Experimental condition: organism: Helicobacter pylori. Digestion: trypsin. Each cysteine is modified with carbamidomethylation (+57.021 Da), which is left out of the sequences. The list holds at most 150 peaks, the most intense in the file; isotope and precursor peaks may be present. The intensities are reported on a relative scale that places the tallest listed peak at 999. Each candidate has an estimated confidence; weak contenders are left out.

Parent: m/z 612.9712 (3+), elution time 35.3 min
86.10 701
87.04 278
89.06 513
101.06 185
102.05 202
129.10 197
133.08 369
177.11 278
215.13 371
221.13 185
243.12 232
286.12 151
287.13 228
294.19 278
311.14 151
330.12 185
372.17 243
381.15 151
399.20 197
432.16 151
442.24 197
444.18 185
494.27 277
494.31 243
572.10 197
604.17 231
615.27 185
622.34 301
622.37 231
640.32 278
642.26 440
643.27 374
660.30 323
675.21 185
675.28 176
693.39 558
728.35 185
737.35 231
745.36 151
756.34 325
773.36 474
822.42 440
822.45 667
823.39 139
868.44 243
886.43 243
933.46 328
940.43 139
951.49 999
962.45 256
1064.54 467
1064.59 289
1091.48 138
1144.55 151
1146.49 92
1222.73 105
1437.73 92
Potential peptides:
1) TSNEDLILEEAQSLFK	0.90
PTMs: none | Chemical formula: C80H129N19O30 | Calculated mass: 1835.9153 Da | Precursor mass error: -12.8 ppm | Explained intensity: 43% | Backbone bonds with an ion: 8 of 15 | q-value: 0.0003 | Protein: UvrABC system protein C (uvrC, A0ABD7CC65) | Neutral mass: 1835.892 Da
Assigned peaks: 86.10 = imm(L/I), 129.10 = y1-H2O, 294.19 = y2, 622.37 = y5, 642.26 = b6-H2O, 643.27 = b6-H2O M+1, 660.30 = b6, 693.39 = y6, 756.34 = b7-NH3, 773.36 = b7, 822.45 = y7, 868.44 = y15^2+, 933.46 = y8-H2O, 951.49 = y8, 1064.54 = y9, 1144.55 = b10